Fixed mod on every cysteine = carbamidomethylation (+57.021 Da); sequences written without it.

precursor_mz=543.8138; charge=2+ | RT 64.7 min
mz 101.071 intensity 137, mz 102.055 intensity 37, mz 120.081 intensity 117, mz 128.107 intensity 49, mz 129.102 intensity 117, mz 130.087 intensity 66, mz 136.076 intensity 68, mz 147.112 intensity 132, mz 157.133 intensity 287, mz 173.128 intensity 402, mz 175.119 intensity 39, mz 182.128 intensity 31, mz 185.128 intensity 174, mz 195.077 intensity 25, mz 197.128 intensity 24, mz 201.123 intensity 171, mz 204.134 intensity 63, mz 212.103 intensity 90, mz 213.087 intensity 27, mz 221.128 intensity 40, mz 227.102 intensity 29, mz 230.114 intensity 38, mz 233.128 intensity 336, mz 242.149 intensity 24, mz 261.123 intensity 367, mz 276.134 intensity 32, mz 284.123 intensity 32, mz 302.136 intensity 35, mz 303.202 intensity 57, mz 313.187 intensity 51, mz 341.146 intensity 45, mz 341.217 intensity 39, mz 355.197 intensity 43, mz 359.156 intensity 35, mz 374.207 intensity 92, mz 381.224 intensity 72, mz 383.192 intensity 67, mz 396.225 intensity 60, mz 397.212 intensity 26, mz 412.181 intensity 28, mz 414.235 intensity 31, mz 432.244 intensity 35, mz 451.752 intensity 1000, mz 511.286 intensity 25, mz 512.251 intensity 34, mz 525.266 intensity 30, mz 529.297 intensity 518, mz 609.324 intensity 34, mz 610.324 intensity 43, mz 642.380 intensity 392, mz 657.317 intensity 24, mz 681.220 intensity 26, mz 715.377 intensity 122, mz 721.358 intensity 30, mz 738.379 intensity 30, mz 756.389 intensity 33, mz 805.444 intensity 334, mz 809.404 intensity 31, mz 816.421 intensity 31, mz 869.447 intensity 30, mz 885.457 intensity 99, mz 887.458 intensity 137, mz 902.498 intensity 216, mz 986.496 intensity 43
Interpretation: LAPYLPEGVK
Confidence: 99%
Runners-up: nothing close
Elemental formula: C52H83N11O14 | Precursor mass error: +0.9 ppm | Bonds covered: 7 of 9 | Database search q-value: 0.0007
Matched peaks: 451.752 -> y8^2+, 529.297 -> y5, 642.380 -> y6, 261.123 -> PY internal, 233.128 -> PY-CO internal, 805.444 -> y7, 157.133 -> a2, 902.498 -> y8, 185.128 -> b2, 147.112 -> y1, 129.102 -> y1-H2O, 374.207 -> PYL internal, 136.076 -> Imm-Y, 383.192 -> PEGV internal, 130.087 -> y1-NH3, 303.202 -> y3, 102.055 -> Imm-E, 432.244 -> y4, 284.123 -> PEG internal, 414.235 -> y4-H2O, 227.102 -> PE internal, 511.286 -> y5-H2O

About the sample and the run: The sample derives from Marchantia polymorpha. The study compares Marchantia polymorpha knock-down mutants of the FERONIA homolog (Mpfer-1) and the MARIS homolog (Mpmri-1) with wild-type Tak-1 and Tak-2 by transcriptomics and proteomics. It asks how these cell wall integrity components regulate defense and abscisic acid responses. Recorded for this sample: run type: fraction series; material: thallus with rhizoids; pooled conditions: Tak-1, Tak-2, Mpfer-1, Mpmri-1; extract: strong cation exchange fractionation; fraction: SCX fraction 5. The protein sample was treated with trypsin for digestion. Peptides were fragmented with HCD and the spectra were recorded on Q Exactive Plus.